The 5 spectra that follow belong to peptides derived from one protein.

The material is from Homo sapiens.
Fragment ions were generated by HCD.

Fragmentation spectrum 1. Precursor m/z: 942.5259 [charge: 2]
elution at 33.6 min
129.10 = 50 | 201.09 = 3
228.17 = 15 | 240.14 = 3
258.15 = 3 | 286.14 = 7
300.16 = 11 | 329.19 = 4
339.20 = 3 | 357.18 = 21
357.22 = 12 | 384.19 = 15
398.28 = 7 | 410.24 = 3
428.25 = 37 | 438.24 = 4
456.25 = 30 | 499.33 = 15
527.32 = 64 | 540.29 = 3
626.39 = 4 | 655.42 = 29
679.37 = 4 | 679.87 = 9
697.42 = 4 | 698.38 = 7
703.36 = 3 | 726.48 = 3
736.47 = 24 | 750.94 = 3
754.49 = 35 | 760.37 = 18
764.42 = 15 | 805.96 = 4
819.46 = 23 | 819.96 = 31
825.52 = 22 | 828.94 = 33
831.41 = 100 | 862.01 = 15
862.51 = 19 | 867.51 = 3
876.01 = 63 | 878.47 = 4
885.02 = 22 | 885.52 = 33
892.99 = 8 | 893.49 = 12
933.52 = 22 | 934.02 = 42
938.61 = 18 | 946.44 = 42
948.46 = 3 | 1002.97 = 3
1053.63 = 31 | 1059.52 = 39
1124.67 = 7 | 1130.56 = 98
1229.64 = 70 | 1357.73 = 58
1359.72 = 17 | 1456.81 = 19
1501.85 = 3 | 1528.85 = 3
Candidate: VKEAVKVAIDAGYRHID (prob. 0.99)
Fragment ions:
mz,ion
831.41,y7
1130.56,y10
1229.64,y11
527.32,b5
876.01,b16++
1357.73,y12
934.02,precursor-NH3++
946.44,y8
1059.52,y9
428.25,b4
754.49,b7
828.94,y15++
819.96,b15++ M+1
1053.63,b10
655.42,b6
736.47,b7-H2O
819.46,b15++
825.52,b8
933.52,precursor-H2O++
357.18,int. IDAG
1456.81,y13
938.61,b9
760.37,y6
384.19,y3
499.33,a5
764.42,y14++
228.17,b2
357.22,b3
893.49,y16++ M+1
300.16,int. EAV
892.99,y16++
1124.67,b11
398.28,int. AVKV
679.37,y12++
329.19,int. KEA
540.29,y4
410.24,b4-H2O
339.20,b3-H2O
201.09,int. EA
258.15,int. KE
703.36,y5
240.14,int. KE-H2O
750.94,b14++

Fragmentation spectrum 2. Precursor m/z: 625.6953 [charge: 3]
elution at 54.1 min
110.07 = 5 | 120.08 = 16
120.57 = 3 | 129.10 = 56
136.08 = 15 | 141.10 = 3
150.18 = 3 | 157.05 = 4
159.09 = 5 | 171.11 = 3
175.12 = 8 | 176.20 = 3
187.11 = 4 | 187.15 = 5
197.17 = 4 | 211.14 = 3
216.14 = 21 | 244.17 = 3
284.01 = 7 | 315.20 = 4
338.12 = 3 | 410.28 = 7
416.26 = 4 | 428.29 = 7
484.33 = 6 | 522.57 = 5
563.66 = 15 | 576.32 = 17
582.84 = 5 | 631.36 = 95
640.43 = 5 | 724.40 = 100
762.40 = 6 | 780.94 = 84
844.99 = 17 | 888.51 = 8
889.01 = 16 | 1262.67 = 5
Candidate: VSKLWPTFFERPLVR (prob. 0.99)
Fragment ions:
mz,ion
724.40,y11++
631.36,y10++
780.94,y12++
216.14,int. SK
844.99,y13++
889.01,y14++ M+1
120.08,imm(F)
563.66,y13+++
888.51,y14++
175.12,y1
428.29,b4
410.28,b4-H2O
484.33,y4
640.43,y5
159.09,imm(W)
582.84,y9++
315.20,b3
187.11,b2
211.14,int. PL

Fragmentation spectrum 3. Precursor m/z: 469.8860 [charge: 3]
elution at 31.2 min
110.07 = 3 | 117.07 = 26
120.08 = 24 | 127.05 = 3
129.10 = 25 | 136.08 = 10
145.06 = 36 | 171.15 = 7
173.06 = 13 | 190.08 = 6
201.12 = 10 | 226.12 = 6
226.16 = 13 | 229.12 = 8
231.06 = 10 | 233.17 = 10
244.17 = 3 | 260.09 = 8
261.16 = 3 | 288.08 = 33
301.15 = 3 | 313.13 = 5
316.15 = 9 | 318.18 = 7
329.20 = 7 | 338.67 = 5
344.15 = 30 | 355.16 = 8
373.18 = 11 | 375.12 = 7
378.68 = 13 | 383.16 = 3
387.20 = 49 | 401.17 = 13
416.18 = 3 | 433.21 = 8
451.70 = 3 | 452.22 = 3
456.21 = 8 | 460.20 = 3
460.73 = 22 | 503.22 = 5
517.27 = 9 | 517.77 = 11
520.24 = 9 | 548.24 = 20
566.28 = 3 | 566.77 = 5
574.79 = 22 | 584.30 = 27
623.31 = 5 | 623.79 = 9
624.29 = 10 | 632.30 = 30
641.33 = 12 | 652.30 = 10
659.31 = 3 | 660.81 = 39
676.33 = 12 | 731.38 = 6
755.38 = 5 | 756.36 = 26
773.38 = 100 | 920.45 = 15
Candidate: SGDDLFPKDDKGN (prob. 0.99)
Fragment ions:
mz,ion
773.38,y7
387.20,y7++
660.81,y12++
145.06,b2
288.08,int. GDD
632.30,y11++
344.15,int. DDL
584.30,int. PKDDK
117.07,a2
756.36,y7-NH3
120.08,imm(F)
460.73,y8++
574.79,y10++
548.24,y5
920.45,y8
173.06,y2-NH3
226.16,int. PK
378.68,y7-NH3++
676.33,y6
641.33,int. PKDDKG
517.77,y9++ M+1
231.06,int. DD
201.12,int. DL-CO
233.17,int. LF-CO
652.30,y12-NH3++
624.29,y11-NH3++ M+1
623.79,y11-NH3++
517.27,y9++
229.12,int. DL
456.21,int. PKDD
260.09,b3
433.21,y4
318.18,y3
375.12,b4
190.08,y2
755.38,y7-H2O
338.67,y6++
127.05,b2-H2O
659.31,y6-NH3
261.16,int. LF
301.15,y3-NH3
416.18,y4-NH3
452.22,y8-NH3++

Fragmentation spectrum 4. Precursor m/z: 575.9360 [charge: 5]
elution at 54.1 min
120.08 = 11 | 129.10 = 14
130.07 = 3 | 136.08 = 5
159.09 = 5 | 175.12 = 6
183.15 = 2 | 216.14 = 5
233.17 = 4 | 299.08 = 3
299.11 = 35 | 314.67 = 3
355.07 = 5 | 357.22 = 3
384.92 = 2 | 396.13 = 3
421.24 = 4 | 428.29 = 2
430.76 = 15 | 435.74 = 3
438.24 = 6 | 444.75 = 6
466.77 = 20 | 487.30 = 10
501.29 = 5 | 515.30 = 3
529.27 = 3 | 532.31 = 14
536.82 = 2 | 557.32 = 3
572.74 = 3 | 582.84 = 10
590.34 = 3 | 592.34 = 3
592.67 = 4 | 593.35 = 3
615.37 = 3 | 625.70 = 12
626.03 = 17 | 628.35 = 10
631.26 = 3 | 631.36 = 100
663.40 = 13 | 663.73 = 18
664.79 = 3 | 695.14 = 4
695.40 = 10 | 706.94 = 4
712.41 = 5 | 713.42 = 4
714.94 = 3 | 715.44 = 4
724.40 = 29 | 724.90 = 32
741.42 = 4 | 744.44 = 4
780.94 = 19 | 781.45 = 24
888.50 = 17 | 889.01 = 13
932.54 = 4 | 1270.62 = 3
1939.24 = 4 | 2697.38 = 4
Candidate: VKREDLFIVSKLWPTFFERPLVR (prob. 0.99)
Fragment ions:
mz,ion
631.36,y10++
724.90,y11++ M+1
724.40,y11++
781.45,y12++ M+1
780.94,y12++
663.73,y16+++ M+1
626.03,y15+++ M+1
888.50,b7
532.31,y8++
663.40,y16+++
625.70,y15+++
120.08,imm(F)
628.35,b5
582.84,y9++
444.75,b7++
175.12,y1
159.09,imm(W)
712.41,y17+++
216.14,int. SK
501.29,b8++
741.42,b6
592.67,y14+++
421.24,y10+++
715.44,b12++ M+1
714.94,b12++
515.30,int. SKLW
435.74,b7-H2O++
314.67,b5++
428.29,int. IVSK

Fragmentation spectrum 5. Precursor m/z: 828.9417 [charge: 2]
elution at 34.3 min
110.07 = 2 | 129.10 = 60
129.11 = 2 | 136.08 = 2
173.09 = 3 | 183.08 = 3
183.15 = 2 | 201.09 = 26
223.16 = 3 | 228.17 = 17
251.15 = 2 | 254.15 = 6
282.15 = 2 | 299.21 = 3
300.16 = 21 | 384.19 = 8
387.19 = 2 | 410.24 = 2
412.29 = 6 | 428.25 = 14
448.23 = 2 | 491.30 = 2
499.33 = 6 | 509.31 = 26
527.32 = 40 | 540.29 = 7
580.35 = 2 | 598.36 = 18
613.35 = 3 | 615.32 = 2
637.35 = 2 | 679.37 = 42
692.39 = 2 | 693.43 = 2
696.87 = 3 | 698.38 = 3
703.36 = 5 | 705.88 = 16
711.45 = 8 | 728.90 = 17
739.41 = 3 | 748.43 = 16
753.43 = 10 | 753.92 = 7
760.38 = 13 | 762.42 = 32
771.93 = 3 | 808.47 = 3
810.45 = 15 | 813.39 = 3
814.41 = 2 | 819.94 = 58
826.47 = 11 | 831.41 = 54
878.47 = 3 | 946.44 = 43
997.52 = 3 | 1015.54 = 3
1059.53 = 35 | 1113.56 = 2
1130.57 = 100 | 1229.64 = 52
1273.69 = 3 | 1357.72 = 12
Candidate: EAVKVAIDAGYRHID (prob. 0.99)
Fragment ions:
mz,ion
1130.57,y10
819.94,precursor-H2O++
831.41,y7
1229.64,y11
946.44,y8
679.37,y12++
527.32,b5
1059.53,y9
762.42,b14++
201.09,b2
509.31,b5-H2O
300.16,b3
598.36,b6
728.90,y13++
228.17,int. VK
705.88,b13++
428.25,b4
760.38,y6
1357.72,y12
826.47,b8
753.43,b14-H2O++
384.19,y3
711.45,b7
753.92,b14-NH3++
540.29,y4
499.33,a5
412.29,int. KVAI
703.36,y5
696.87,b13-H2O++
1273.69,b12
808.47,b8-H2O
223.16,int. HI-CO
173.09,a2
299.21,int. AVK
183.08,b2-H2O
282.15,b3-H2O
129.11,imm(R)
110.07,imm(H)
637.35,b12++
136.08,imm(Y)
410.24,b4-H2O
580.35,b6-H2O
615.32,y11++
251.15,int. HI
693.43,b7-H2O

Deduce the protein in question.
Aldo-keto reductase family 1 member B10 (AKR1B10, O60218).

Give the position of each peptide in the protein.
VKEAVKVAIDAGYRHID (28-44), EAVKVAIDAGYRHID (30-44), VKREDLFIVSKLWPTFFERPLVR (68-90), VSKLWPTFFERPLVR (76-90), SGDDLFPKDDKGN (118-130).

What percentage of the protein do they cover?
53 of 316 residues (17%).